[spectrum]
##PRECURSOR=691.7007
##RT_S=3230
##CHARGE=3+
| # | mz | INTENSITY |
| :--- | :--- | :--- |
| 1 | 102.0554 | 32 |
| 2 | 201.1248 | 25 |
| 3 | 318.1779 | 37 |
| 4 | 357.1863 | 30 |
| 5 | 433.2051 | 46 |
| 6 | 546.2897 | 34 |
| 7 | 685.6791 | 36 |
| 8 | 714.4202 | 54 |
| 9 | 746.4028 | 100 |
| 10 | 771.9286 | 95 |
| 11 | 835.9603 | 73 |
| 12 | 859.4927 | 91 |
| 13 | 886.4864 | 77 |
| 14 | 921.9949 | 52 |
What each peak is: a1 at 102.0554, internal IS at 201.1248, y3 at 318.1779, y4 at 433.2051, y5 at 546.2897, y13^2+ at 714.4202, y7 at 746.4028, y14^2+ at 771.9286, y15^2+ at 835.9603, y8 at 859.4927, y16^2+ at 886.4864, y17^2+ at 921.9949
Interpretation: ETATQDAIREVISLIDNGK
Confidence: firm
Runners-up: none found
Calculated mass: 2072.0750 Da
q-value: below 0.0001
From protein: 2,3,4,5-tetrahydropyridine-2,6-dicarboxylate N-succinyltransferase (Celly_0077, F0RFH0)
Residues: 20-38

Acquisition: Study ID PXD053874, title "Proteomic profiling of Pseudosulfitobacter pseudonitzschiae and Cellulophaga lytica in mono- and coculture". Organisms in this study: Cellulophaga lytica and Pseudosulfitobacter pseudonitzschiae. Experimental condition: material: cells from agar colonies; medium: RMAR agar (1.2% agar). Digestion enzyme: trypsin. Mass spectrometer: Orbitrap Exploris 480. Fragmentation method: HCD.